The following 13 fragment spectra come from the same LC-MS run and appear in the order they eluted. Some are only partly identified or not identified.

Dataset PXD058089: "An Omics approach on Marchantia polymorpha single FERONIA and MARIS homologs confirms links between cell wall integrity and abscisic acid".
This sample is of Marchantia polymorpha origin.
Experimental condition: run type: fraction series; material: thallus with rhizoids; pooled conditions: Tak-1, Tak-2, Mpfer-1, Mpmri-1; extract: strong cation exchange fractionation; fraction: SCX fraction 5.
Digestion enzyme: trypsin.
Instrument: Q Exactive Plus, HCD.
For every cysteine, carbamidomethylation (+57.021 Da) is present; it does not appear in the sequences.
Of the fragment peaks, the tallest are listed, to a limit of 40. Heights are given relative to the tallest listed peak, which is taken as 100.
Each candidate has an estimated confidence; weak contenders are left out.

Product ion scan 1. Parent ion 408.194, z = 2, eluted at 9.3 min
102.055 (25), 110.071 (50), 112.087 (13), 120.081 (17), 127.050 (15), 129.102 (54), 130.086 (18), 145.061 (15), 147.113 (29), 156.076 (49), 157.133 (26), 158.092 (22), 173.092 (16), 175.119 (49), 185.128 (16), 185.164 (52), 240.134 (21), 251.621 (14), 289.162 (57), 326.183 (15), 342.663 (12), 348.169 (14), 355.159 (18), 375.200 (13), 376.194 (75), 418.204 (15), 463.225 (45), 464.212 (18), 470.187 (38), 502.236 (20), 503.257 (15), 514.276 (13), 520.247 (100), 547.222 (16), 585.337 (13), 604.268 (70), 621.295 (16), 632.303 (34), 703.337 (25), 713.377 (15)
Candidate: none found

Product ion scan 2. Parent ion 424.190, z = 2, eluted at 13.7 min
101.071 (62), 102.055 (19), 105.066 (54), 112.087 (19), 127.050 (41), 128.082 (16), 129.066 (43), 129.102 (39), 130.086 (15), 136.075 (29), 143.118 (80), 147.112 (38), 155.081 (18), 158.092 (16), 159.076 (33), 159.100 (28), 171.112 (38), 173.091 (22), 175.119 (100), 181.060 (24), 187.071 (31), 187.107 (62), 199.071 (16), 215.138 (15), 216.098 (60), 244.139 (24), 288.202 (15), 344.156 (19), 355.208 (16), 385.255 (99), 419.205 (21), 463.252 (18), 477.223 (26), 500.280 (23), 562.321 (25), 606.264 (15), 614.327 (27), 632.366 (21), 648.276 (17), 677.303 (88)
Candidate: GAADNPM(+15.99)R
Assignment confidence: tentative
Other possibilities: -
Peak labels: 175.119 [y_1] | 101.071 [a_2] | 129.066 [b_2] | 419.205 [y_3] | 112.087 [immonium R-NH3] | 648.276 [y_5] | 158.092 [y_1-NH3] | 355.208 [y_3-CH4SO]

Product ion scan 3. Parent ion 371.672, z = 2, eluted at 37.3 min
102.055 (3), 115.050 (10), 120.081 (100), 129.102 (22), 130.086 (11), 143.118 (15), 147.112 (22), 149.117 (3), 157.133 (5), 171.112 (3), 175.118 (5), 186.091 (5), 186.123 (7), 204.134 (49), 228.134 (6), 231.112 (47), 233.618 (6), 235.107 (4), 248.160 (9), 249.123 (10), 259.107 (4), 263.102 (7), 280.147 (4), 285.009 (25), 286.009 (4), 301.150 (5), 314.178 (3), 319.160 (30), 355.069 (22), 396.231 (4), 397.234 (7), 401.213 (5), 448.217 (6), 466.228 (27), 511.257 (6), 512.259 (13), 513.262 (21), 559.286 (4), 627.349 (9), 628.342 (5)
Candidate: none found

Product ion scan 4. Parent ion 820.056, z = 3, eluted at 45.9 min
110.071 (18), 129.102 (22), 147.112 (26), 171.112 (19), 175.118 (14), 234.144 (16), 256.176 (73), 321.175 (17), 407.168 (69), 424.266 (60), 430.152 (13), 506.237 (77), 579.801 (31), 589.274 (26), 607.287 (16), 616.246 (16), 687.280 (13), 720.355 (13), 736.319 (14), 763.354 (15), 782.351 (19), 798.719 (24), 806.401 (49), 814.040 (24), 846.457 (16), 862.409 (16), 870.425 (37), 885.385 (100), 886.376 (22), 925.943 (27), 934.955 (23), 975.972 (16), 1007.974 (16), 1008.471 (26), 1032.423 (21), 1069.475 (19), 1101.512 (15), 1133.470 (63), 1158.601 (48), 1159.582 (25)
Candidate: IGSGEM(+15.99)QQTASGHPNTPDVTLSSK
Assignment confidence: good
Other possibilities: -
Modified residues: oxidation on M6 | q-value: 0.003
Peak labels: 806.401 [y_16^2] | 1158.601 [y_11] | 870.425 [y_17^2] | 579.801 [y_11^2] | 925.943 [y_18-NH3^2] | 1008.471 [y_19^2 iso1] | 147.112 [y_1] | 798.719 [precursor-CH4SO^3] | 814.040 [precursor-H2O^3] | 129.102 [y_1-H2O] | 1069.475 [b_21^2] | 171.112 [b_2] | 110.071 [immonium H] | 321.175 [y_3] | 234.144 [y_2] | 846.457 [y_8] | 1007.974 [y_19^2] | 975.972 [y_19-CH4SO^2] | 763.354 [y_22^3] | 720.355 [y_14^2]

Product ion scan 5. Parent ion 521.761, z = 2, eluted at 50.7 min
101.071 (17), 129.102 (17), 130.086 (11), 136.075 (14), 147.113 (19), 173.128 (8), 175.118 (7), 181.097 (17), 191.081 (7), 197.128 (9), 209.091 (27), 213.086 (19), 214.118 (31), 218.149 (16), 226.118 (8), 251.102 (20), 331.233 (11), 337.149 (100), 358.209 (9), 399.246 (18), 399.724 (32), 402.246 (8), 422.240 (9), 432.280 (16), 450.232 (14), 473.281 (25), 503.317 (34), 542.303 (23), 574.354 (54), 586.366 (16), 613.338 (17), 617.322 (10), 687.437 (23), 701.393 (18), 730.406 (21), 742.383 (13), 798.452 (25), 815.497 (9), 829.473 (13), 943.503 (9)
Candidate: EDPDLANLR
Assignment confidence: firm
Other possibilities: -
Modified residues: none | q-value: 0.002
Peak labels: 399.724 [y_7^2] | 473.281 [y_4] | 798.452 [y_7] | 701.393 [y_6] | 586.366 [y_5] | 402.246 [y_3] | 175.118 [y_1]
Apparently also in the isolation window: EPQLAATLAK (2+), giving 147.113 [y_1] | 218.149 [y_2] | 331.233 [y_3] | 432.280 [y_4] | 503.317 [y_5] | 574.354 [y_6] | 687.437 [y_7] | 815.497 [y_8]

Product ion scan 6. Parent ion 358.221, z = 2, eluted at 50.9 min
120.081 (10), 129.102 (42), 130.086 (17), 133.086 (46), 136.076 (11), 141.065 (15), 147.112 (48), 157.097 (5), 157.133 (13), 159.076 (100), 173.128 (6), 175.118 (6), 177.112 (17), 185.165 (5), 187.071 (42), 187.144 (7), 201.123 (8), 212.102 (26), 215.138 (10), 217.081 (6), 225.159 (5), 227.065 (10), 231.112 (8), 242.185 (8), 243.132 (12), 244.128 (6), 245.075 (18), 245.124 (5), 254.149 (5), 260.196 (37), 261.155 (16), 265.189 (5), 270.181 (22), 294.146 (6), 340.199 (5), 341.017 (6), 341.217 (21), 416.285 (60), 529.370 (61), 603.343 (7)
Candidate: DALGVLK
Assignment confidence: tentative
Other possibilities: -
Peak labels: 159.076 [a_2] | 529.370 [y_5] | 416.285 [y_4] | 147.112 [y_1] | 187.071 [b_2] | 129.102 [y_1-H2O] | 260.196 [y_2] | 270.181 [LGV internal] | 341.217 [ALGV internal] | 130.086 [y_1-NH3] | 242.185 [y_2-H2O] | 157.097 [GV internal] | 265.189 [y_5^2]

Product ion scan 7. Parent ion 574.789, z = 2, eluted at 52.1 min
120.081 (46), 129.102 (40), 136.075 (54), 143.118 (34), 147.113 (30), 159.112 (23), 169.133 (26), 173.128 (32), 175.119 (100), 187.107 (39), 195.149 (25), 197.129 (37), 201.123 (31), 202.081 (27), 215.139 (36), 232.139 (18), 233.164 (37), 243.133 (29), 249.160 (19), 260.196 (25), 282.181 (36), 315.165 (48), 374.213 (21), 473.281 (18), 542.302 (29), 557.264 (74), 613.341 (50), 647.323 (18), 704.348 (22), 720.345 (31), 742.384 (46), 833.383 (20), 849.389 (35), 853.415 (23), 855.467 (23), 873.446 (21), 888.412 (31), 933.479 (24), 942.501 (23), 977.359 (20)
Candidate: no reliable match

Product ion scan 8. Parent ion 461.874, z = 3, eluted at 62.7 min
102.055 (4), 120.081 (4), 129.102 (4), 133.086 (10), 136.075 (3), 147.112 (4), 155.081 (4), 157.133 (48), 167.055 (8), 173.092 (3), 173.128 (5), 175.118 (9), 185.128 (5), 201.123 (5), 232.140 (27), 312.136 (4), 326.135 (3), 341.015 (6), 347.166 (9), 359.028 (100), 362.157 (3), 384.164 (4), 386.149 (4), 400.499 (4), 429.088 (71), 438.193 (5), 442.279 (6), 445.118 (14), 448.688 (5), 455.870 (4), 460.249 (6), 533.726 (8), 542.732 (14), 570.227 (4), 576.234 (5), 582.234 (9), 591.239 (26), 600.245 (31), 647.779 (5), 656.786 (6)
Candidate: no peptide assigned

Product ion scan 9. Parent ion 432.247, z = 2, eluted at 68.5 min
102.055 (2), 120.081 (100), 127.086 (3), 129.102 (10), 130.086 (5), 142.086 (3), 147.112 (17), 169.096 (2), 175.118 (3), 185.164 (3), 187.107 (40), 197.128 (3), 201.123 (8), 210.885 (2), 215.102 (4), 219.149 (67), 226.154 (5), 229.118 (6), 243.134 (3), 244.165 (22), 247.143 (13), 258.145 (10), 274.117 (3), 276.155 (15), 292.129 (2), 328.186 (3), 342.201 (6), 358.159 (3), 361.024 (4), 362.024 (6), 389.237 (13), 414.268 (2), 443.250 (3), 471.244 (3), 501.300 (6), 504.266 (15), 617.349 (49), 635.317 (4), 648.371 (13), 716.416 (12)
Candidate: FVIDIEK
Assignment confidence: firm
Other possibilities: -
Modified residues: none | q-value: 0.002
Peak labels: 120.081 [immonium F] | 219.149 [a_2] | 617.349 [y_5] | 147.112 [y_1] | 276.155 [y_2] | 504.266 [y_4] | 389.237 [y_3] | 247.143 [b_2] | 716.416 [y_6] | 129.102 [y_1-H2O] | 258.145 [y_2-H2O] | 201.123 [ID-CO internal] | 342.201 [IDI internal] | 229.118 [ID internal] | 130.086 [y_1-NH3] | 328.186 [VID internal] | 358.159 [DIE internal] | 243.134 [IE internal] | 471.244 [IDIE internal] | 102.055 [immonium E]

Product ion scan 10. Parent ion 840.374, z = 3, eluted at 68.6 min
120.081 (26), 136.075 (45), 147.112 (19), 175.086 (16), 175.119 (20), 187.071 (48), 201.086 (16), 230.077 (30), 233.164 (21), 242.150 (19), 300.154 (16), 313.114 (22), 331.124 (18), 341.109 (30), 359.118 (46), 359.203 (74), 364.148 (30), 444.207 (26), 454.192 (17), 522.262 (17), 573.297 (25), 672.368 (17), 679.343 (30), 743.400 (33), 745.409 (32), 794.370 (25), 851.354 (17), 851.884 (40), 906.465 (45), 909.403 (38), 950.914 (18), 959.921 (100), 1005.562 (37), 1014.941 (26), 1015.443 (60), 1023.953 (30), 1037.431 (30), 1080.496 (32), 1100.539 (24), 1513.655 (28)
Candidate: not identified

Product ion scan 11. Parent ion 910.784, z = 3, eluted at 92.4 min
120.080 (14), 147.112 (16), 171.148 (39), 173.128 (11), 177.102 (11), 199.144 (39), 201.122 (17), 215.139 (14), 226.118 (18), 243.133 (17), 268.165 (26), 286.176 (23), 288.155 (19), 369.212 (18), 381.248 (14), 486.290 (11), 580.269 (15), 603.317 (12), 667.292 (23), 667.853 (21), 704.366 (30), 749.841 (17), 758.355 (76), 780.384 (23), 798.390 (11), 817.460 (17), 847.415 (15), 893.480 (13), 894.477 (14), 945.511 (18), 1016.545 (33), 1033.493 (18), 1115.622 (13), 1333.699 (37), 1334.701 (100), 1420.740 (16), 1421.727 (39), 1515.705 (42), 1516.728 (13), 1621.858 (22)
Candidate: ELADAQAVMEEQTAQVAQLTSNLNR
Assignment confidence: good
Other possibilities: -
Modified residues: none
Peak labels: 1016.545 [y_9] | 704.366 [y_6] | 780.384 [b_8-H2O] | 286.176 [a_3] | 945.511 [y_8] | 243.133 [b_2] | 817.460 [y_7] | 215.139 [a_2] | 1115.622 [y_10] | 603.317 [y_5] | 798.390 [b_8]

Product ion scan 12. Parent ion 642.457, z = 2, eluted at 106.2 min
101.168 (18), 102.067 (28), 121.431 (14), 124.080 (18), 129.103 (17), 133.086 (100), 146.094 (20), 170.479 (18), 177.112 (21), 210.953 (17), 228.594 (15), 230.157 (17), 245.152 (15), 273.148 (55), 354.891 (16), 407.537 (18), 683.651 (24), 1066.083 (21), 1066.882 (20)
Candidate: no confident match

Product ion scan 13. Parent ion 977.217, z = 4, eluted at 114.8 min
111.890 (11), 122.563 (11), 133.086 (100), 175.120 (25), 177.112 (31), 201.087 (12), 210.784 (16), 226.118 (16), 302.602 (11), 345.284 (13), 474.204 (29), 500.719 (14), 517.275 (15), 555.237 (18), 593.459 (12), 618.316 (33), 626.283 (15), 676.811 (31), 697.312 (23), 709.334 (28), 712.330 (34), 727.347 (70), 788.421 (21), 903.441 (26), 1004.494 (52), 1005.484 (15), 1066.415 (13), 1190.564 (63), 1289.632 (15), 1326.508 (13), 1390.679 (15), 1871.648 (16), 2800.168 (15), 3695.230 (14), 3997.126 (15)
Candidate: unassigned